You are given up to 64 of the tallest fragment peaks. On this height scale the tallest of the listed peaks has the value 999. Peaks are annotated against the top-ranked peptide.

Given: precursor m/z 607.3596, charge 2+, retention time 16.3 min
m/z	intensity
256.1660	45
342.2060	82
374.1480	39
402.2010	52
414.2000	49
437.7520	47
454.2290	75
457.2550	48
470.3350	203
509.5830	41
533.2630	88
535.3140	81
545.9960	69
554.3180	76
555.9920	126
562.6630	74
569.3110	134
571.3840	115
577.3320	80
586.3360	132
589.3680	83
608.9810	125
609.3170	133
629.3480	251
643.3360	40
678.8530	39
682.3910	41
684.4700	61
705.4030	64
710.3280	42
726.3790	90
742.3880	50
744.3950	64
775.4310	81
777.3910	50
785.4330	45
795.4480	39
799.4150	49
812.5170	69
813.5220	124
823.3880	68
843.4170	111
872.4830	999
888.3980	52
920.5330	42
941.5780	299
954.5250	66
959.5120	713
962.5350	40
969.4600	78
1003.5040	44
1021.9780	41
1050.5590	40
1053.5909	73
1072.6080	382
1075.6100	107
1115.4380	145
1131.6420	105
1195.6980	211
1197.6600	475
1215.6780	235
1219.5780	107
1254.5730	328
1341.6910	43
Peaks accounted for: 470.3350 (y4), 571.3840 (y5 +T), 684.4700 (y6 +L), 812.5170 (y7 +Q), 941.5780 (y8 +E), 402.2010 (b3 +SK(+57.02)E), 643.3360 (b5 +QL), 744.3950 (b6 +T), 954.5250 (b8 +PL), 726.3790 (b6-H2O)
First choice: SK(+57.02)EQLTPLIK
Certainty: very weak, 25%
Close rivals: (+57.02)-SKEQLTPLIK (very weak, 10%); none of these (moderate, 65%)
Same sequence; the site is what is uncertain.

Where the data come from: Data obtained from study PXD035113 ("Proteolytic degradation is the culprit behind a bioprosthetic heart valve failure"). Sample from Homo sapiens. Digestion was done with trypsin. The instrument used was maXis.